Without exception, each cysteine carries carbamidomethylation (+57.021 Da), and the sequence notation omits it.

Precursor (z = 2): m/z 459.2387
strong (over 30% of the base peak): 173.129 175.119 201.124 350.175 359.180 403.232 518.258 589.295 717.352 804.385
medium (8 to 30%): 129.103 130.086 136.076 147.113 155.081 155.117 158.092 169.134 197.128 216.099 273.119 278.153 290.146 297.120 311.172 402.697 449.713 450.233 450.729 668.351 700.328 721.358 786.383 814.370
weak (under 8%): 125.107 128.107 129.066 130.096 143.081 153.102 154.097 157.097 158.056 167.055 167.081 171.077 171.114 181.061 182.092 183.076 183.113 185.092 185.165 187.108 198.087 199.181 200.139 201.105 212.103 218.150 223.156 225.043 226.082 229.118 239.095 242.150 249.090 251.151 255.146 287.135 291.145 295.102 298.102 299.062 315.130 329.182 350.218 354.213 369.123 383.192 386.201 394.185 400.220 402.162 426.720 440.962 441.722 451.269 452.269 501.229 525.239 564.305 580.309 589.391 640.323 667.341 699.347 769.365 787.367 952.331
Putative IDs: {"LSQADIDR": 0.99}
PTMs: none; Share of listed intensity explained: 73%; Source protein: Luminal-binding protein 2 (bip2, Q8T869); Protein's organism: Dictyostelium discoideum; Residues whose order the peaks leave open: none
Marked peaks: y1 (175.119), y2 (290.146), y3 (403.232), y4 (518.258), y5 (589.295), y6 (717.352), y6^2 (359.180), y7 (804.385), y7^2 (402.697), b2 (201.124), b3 (329.182), b4 (400.220), y1-NH3 (158.092), y2-NH3 (273.119), y3-NH3 (386.201), y4-NH3 (501.229), y6-H2O (699.347), y6-NH3 (700.328), y6-H2O^2 (350.175), y7-NH3^2 (394.185), b2-H2O (183.113), b3-H2O (311.172), b4-NH3 (383.192), a2 (173.129), p-H2O^2 (450.233), p-NH3^2 (450.729), internal-SQ-H2O (198.087), internal-SQ (216.099), internal-DI (229.118), internal-SQA (287.135), internal-QAD (315.130), internal-SQAD (402.162)

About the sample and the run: Organism(s): Dictyostelium discoideum. O-fucosylated proteins of Dictyostelium discoideum slugs were captured by immunoprecipitation with anti-O-Ser-fucose antibodies. Wild-type AX3 was compared with a spy knockout lacking the O-fucosyltransferase, using three biological replicates with three technical replicates each. Sample conditions: strain: AX3; genotype: wild type; treatment: immunoprecipitation with anti-O-Ser-fucose antibody; extract: anti-FOS immunoprecipitate. The protein sample was treated with trypsin for digestion. Mass spectrometer Q Exactive Plus, fragmentation HCD.